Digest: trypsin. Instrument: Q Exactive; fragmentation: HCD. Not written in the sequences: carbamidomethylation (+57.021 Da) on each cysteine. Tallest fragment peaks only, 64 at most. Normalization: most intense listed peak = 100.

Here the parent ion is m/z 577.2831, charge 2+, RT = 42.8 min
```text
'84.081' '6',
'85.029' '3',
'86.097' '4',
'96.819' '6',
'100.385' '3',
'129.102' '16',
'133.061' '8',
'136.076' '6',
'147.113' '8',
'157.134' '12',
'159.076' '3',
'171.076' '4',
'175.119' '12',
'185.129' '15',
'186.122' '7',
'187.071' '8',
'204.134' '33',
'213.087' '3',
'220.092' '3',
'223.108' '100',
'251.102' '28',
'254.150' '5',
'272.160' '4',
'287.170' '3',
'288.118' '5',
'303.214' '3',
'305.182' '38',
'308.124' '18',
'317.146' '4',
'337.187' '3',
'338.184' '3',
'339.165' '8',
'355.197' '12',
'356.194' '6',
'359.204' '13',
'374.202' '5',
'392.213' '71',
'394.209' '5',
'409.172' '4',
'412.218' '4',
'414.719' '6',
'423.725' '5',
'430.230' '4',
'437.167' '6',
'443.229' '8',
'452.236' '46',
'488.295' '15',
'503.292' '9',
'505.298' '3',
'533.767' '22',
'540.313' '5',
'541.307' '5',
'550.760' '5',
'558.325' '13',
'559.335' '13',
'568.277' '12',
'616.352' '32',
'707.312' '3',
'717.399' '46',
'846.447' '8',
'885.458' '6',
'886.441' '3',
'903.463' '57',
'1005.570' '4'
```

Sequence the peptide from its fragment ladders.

The neutral mass is 1152.552 Da for the 2+ precursor at m/z 577.2831.

y series, read from the C-terminus, beginning at water plus a proton (19.018):
y1 175.119: +156.101 = R
y2 303.214: +128.095 = K
y4 488.295: +185.081 = a mass that would fit A + N, or G + Q
y5 559.335: +71.040 = A
y6 616.352: +57.017 = G
y7 717.399: +101.047 = T
y8 846.447: +129.048 = E
y9 903.463: +57.016 = G
Intact peptide (MH+) less the final y ion: 250.10 = a mass that would fit S + Y

b series, reading in from the N-terminus, initial value a proton (1.007):
b2 251.102: +250.095 = a mass that would fit S + Y
b3 308.124: +57.022 = G
b4 437.167: +129.043 = E

Putting the steps together: <250.095>GETGA<185.081>KR. This is not a full sequence.

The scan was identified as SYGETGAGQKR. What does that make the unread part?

250.095: SY, 250.095 by calculation
185.081: GQ, 185.080 by calculation
Its calculated mass is 1152.552 Da, and the precursor gives 1152.552.

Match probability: 0.99
Identified fragments:
223.108: a2
903.463: y9
717.399: y7
452.236: y9^2
616.352: y6
251.102: b2
533.767: y10^2
308.124: b3
488.295: y4
359.204: y7^2
559.335: y5
568.277: precursor-H2O^2
175.119: y1
846.447: y8
187.071: internal-GE
443.229: y9-H2O^2
84.081: imm(K-NH3)
437.167: b4
136.076: imm(Y)
885.458: y9-H2O
414.719: y8-H2O^2
423.725: y8^2
288.118: internal-GET
409.172: a4
159.076: internal-TG
886.441: y9-NH3
303.214: y2